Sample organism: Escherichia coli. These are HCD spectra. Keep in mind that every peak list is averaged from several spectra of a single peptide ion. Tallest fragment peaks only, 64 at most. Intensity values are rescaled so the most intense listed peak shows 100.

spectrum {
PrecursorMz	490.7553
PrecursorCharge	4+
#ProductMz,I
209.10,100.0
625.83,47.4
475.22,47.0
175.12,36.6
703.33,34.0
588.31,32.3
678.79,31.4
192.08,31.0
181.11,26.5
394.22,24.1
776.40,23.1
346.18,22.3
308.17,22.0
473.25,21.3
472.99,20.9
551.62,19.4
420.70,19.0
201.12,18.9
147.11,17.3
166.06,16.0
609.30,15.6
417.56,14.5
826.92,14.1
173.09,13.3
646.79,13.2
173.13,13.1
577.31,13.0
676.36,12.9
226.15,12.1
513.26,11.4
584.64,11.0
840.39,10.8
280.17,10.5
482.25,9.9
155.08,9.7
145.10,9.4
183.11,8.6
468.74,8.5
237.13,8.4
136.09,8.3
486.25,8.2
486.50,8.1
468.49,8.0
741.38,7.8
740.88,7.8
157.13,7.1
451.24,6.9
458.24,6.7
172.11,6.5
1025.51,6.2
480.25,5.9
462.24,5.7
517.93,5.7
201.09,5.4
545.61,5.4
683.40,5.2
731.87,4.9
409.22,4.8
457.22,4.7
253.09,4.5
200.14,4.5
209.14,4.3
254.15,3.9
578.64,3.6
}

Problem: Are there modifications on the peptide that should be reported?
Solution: No reportable modification.

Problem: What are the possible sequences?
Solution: AHVTAETPKGKHDIEGNR
Estimated confidence: 99%
Alternative assignments: none in contention

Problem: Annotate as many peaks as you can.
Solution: {"145.10": "int. TA-CO", "155.08": "int. TA-H2O", "173.09": "int. TA", "173.13": "int. VT-CO", "175.12": "y1", "181.11": "a2", "183.11": "int. VT-H2O", "201.09": "int. AE", "201.12": "int. VT", "209.10": "b2", "209.14": "int. HV-CO", "226.15": "int. PK", "237.13": "int. HV", "253.09": "int. HD", "308.17": "b3", "346.18": "y3", "409.22": "b4", "417.56": "y11^3+", "420.70": "y7^2+", "451.24": "y12^3+", "457.22": "y4-H2O", "458.24": "b13^3+", "462.24": "b5-H2O", "472.99": "y17^4+", "473.25": "y17^4+ iso1", "475.22": "y4", "480.25": "b5", "486.25": "parent-H2O^4+", "486.50": "parent-NH3^4+", "513.26": "y9^2+", "517.93": "y14^3+", "551.62": "y15^3+", "577.31": "y10^2+", "584.64": "y16^3+", "588.31": "y5", "609.30": "b6", "625.83": "y11^2+", "676.36": "y12^2+", "703.33": "y6", "731.87": "y13-H2O^2+", "740.88": "y13^2+", "741.38": "y13^2+ iso1", "776.40": "y14^2+", "826.92": "y15^2+", "840.39": "y7", "1025.51": "y9"}